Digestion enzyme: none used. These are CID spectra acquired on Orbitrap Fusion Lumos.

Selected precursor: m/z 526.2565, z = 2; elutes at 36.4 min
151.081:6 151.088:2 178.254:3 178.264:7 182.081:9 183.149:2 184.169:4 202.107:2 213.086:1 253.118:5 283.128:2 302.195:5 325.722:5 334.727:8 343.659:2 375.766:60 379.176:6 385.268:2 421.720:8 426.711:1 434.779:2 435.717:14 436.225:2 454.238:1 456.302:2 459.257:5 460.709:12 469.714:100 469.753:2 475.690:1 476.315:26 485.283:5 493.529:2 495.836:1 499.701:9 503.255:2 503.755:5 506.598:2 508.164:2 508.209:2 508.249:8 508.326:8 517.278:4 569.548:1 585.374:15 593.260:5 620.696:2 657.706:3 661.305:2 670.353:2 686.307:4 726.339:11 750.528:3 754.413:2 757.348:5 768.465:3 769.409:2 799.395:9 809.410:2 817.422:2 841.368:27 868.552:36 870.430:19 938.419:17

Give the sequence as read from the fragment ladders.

Precursor m/z 526.2565 at 2+ works out to 1050.498 Da neutral mass.

With water plus a proton (19.018) as the starting point, the y ladder from the C-terminus reads:
y1 182.081: +163.063 = Y
y2 253.118: +71.037 = A
y(n) 726.339: +473.221 = a stretch that the mass alone does not identify
y(n) 841.368: +115.029 = D
y(n) 938.419: +97.051 = P
The whole peptide (MH+) lies 113.09 above the last y ion, matching L/I

b series, read from the N-terminus, beginning at a proton (1.007):
b(n) 670.353: +669.346 = a stretch that the mass alone does not identify
b(n) 799.395: +129.042 = E
b(n) 870.430: +71.035 = A
Going from the last b ion to the whole peptide (MH+ minus water): 163.07 = Y

Across the two ladders, b 670.353 to the complement of y 726.339: 344.18 = a stretch that the mass alone does not identify

So far the sequence reads LPD<344.18>EAY, with masses in place of the unread parts. Leu and Ile weigh the same, so both are written L.

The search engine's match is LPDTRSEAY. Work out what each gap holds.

Gap 344.18 -> TRS (344.181)
Calculated mass 1050.498 Da; observed 1050.498 Da.

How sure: 99%
Interpreted peaks:
y1: 182.081
a2: 183.149
int PD: 213.086
y2: 253.118
b8-18^2+: 426.711
b8^2+: 435.717
y8-18^2+: 460.709
y8^2+: 469.714
b6: 670.353
int PDTRSE: 686.307
y6: 726.339
b7: 799.395
y7: 841.368
b8: 870.430
y8: 938.419